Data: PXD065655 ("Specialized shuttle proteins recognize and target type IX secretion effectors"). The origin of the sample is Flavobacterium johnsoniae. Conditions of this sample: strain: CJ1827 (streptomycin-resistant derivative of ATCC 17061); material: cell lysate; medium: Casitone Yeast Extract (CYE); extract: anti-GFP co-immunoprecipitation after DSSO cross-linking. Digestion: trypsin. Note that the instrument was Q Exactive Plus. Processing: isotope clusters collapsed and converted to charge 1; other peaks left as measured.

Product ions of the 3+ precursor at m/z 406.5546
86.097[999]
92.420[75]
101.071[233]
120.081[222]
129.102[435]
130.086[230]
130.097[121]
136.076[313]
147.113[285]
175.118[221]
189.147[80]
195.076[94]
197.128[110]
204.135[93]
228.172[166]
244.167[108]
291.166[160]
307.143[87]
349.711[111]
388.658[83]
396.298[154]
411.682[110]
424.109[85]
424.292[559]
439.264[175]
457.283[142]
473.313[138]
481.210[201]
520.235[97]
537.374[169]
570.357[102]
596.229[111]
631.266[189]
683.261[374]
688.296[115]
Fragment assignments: 147.113 y1, 204.135 y2, 291.166 y3, 520.235 y5, 457.283 b4, 570.357 b5, 349.711 b6++, 129.102 y1-H2O, 130.086 y1-NH3, 631.266 y6-NH3, 120.081 b2-H2O++, 439.264 b4-H2O, 86.097 Imm-L/I, 101.071 Imm-Q
Potential peptides:
1. KQLSLQNDSGK (99%)
Modified residues: none
Elemental formula: C50H88N16O19
Precursor error: +0.7 ppm
Share of listed intensity explained: 50%
Cleavages seen: 6 of 10
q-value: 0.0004
Protein's organism: Flavobacterium johnsoniae
Precursor neutral mass: 1216.642 Da
Order not shown by the fragments: K1-S4, N7-D8